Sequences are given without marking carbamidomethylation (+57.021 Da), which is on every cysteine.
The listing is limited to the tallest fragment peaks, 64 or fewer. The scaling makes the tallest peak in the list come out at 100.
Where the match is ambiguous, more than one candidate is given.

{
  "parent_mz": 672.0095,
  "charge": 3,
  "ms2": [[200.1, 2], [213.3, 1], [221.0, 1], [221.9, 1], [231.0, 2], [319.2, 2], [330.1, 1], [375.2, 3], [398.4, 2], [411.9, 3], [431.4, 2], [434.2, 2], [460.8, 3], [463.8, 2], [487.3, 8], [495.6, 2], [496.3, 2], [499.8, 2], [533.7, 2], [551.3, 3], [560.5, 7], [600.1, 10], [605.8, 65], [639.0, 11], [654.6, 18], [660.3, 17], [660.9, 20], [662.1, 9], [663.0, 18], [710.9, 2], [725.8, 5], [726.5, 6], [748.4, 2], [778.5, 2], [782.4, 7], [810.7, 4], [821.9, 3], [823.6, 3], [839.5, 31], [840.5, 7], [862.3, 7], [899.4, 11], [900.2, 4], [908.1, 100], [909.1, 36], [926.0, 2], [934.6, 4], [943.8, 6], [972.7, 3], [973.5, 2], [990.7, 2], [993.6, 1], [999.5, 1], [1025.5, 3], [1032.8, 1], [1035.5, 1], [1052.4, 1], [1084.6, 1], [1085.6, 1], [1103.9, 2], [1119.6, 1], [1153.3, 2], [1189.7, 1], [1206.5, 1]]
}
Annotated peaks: y_10-H2O²⁺ 551.3 | y_16³⁺ 605.8 | y_12²⁺ 660.3 | y_13²⁺ 725.8 | y_7 748.4 | b_7-H2O 778.5 | y_14²⁺ 782.4 | y_15²⁺ 839.5 | y_16-NH3²⁺ or y_16-H2O²⁺ 899.4 | y_16²⁺ 908.1 | b_17²⁺ 934.6 | y_10 1119.6
Hits:
1. AKHNLMTVEQNNGSSQKK: high
PTMs: none | Precursor error: +0.2 ppm | Bond coverage: 8 of 17 | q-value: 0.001

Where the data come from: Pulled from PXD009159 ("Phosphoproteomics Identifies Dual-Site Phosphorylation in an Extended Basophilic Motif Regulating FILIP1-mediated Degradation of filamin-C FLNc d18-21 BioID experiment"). Organism of origin: Mus musculus. Recorded for this sample: strain: C2; material: myotubes; treatment: electrical pulse stimulation 4 h; time: differentiation day 4; extract: streptavidin pull-down of biotinylated proteins; mixed conditions: BirA* control, BirA*-FLNc d18-21 with biotin, BirA*-FLNc d18-21 without biotin. The enzyme used for digestion was trypsin. Recorded on LTQ Orbitrap Elite. The fragment scans are low resolution (about ±0.5 m/z).